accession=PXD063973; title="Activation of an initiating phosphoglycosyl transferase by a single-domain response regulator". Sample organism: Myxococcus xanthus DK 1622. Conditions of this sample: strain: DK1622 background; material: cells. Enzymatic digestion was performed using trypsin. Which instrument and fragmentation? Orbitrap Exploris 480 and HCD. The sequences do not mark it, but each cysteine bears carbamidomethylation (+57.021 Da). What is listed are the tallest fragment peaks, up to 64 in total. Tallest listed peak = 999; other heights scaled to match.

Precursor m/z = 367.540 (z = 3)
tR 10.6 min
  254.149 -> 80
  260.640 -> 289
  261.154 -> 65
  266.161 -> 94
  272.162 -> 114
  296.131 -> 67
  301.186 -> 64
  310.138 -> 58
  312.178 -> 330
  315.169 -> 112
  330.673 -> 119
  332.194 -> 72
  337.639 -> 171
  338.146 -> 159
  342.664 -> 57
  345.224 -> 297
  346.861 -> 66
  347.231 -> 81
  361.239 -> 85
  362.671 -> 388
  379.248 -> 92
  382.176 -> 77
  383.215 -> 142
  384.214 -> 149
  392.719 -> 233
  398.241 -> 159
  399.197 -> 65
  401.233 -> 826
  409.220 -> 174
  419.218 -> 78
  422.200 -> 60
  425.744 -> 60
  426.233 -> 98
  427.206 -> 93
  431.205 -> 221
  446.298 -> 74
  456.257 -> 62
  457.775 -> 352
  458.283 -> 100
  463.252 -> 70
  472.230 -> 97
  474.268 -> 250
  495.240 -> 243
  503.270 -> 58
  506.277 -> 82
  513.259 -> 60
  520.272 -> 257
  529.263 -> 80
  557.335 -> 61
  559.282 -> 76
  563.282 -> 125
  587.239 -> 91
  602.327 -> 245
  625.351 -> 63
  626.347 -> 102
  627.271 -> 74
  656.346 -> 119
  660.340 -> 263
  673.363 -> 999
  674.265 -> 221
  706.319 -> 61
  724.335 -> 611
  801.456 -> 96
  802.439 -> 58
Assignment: DAIKAQEVAR (prob. 0.99)
Formula: C46H81N15O16; Calculated mass: 1099.5986 Da; Intensity explained: 34%; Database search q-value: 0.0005; Source protein: Adventurous-gliding motility protein Z (aglZ, Q1D823); Position in protein: 1257-1266; Observed mass: 1099.598 Da
Fragment ions: {"345.224": "y3 +VAR", "474.268": "y4 +E", "602.327": "y5 +Q", "673.363": "y6 +A", "801.456": "y7 +K", "401.233": "y7(2+)", "457.775": "y8(2+) +I", "456.257": "y4-18", "392.719": "y7-17(2+)", "272.162": "a3"}